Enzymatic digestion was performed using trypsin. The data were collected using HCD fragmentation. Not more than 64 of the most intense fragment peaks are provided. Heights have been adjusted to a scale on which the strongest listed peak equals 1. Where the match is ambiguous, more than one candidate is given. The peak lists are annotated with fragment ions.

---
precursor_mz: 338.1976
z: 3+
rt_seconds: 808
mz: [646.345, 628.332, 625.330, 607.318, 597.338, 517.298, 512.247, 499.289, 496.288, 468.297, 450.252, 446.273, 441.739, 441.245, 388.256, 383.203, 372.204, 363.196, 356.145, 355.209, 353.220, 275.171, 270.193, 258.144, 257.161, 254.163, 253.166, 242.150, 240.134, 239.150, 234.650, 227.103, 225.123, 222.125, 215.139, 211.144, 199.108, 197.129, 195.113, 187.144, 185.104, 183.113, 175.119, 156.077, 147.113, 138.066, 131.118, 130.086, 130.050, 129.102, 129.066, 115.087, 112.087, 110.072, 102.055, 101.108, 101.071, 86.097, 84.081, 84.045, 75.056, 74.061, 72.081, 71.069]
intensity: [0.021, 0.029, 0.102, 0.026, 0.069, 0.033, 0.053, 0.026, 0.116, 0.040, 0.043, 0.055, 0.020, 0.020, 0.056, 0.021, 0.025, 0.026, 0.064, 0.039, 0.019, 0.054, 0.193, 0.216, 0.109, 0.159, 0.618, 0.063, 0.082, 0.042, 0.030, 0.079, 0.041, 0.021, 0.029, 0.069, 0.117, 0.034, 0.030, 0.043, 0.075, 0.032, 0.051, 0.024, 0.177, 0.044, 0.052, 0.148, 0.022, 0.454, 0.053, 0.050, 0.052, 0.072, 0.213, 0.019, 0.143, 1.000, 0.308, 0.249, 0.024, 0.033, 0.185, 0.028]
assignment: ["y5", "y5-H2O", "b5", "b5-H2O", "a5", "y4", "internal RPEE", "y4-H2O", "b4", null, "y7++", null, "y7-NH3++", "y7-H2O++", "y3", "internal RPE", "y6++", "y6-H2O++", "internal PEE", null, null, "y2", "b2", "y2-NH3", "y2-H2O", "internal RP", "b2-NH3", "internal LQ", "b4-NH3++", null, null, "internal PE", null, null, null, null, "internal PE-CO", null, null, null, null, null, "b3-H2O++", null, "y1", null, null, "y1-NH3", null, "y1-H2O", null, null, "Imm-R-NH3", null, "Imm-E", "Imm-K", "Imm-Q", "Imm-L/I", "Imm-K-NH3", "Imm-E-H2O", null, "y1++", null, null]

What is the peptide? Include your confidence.
LRPEELQK
Match confidence: almost certain

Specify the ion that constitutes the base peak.
Identity of m/z 86.097: Imm-L/I - the immonium ion of leucine or isoleucine.

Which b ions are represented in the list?
b2, b4 and b5.